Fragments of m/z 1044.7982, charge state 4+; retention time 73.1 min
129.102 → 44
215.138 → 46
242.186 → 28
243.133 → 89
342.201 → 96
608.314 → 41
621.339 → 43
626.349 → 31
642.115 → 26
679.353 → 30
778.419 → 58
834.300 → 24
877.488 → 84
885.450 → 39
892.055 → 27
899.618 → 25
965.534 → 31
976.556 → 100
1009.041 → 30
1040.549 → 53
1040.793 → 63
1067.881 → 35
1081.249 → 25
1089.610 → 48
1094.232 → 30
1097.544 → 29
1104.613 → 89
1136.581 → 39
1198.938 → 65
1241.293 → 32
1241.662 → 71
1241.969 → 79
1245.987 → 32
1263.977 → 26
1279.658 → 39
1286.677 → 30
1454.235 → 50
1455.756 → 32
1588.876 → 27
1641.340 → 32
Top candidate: ELVLKDAQSALTVSETTFGRDFNEALVHQVVVAYAAGAR (90%)
Monoisotopic mass: 4175.1651 Da
Intensity explained: 59%
Bond coverage: 12 of 38
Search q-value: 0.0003
Observed mass: 4175.164 Da
Order not shown by the fragments: E1-L2, K5-A7, Q8-T12, V13-V27, Y34-R39
Ion assignments:
129.102 → 44 ?
215.138 → 46 a2
242.186 → 28 int(LK)
243.133 → 89 b2
342.201 → 96 b3
608.314 → 41 y6
621.339 → 43 y12 2+
626.349 → 31 b12-H2O 2+
642.115 → 26 ?
679.353 → 30 y7
778.419 → 58 y8
834.300 → 24 ?
877.488 → 84 y9
885.450 → 39 ?
892.055 → 27 ?
899.618 → 25 ?
965.534 → 31 ?
976.556 → 100 y10
1009.041 → 30 ?
1040.549 → 53 parent-NH3 4+
1040.793 → 63 parent-NH3 4+ isotope
1067.881 → 35 ?
1081.249 → 25 ?
1089.610 → 48 ?
1094.232 → 30 ?
1097.544 → 29 ?
1104.613 → 89 y11
1136.581 → 39 y32 3+
1198.938 → 65 ?
1241.293 → 32 y35 3+
1241.662 → 71 y12
1241.969 → 79 ?
1245.987 → 32 ?
1263.977 → 26 ?
1279.658 → 39 ?
1286.677 → 30 ?
1454.235 → 50 y27 2+
1455.756 → 32 ?
1588.876 → 27 ?
1641.340 → 32 b30-H2O 2+

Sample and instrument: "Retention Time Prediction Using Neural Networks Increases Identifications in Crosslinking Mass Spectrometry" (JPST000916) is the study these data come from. Sample organism: Escherichia coli. Experimental condition: material: Fanconi anaemia monoubiquitin ligase complex; extract: SCX fractionation; fraction: SCX 25 to 28. Proteolysis was carried out with trypsin. Source instrument: Q Exactive.